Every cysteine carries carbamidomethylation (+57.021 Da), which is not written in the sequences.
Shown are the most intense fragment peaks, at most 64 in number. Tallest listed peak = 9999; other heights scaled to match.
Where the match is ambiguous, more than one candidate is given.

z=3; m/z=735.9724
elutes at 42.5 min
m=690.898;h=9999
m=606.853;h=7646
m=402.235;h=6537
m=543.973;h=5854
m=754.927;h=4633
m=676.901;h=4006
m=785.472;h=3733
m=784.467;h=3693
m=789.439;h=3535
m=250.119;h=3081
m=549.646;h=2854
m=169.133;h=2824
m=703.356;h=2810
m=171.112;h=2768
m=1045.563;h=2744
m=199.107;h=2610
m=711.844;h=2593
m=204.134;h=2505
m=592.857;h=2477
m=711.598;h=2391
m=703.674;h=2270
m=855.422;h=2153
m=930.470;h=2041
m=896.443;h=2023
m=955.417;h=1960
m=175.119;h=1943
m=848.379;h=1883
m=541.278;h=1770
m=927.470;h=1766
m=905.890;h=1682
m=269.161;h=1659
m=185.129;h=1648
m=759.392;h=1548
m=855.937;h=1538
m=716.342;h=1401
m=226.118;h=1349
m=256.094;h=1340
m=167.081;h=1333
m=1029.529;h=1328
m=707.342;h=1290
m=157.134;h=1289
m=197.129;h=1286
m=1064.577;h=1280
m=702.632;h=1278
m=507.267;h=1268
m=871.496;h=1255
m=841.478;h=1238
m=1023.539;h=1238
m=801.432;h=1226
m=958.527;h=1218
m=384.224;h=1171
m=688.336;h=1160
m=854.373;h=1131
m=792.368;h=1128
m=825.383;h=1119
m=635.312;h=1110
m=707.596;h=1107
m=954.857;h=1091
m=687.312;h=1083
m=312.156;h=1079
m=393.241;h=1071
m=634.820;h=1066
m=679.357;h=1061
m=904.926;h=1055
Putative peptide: TPVDES[+79.9663]DDEIEHDEIPTGK 0.90
Mods: phosphorylation on S6
Chemical formula: C88H137N22O42P
Mass error: -2.0 ppm
Matched intensity: 18%
Cleavages seen: 6 of 18
Source protein: Myopalladin (Mypn, Q5DTJ9)
Position in protein: 919-937
Stretches of unproven order: T1-P2, D4-E11, D13-I15, P16-T17, G18-K19
Fragment annotation: y2 = 204.134, y4 = 402.235, y7 = 759.392, y8 = 896.443, y16^2 = 954.857, b2 = 199.107, y4-H2O = 384.224, y15-H3PO4^2 = 848.379, y16-H3PO4^2 = 905.890, y17-H3PO4^2 = 955.417, a2 = 171.112

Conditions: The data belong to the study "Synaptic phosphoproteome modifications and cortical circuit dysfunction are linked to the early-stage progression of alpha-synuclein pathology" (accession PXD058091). Sample: Mus musculus. Sample details: strain: C57; material: sensorimotor cortex homogenate; treatment: monomeric alpha-synuclein (control); time: 3 months post-injection; extract: phosphopeptide enrichment (PolyMAC). Proteolysis: trypsin. Fragmentation was carried out by HCD, with Orbitrap Fusion Lumos as the instrument.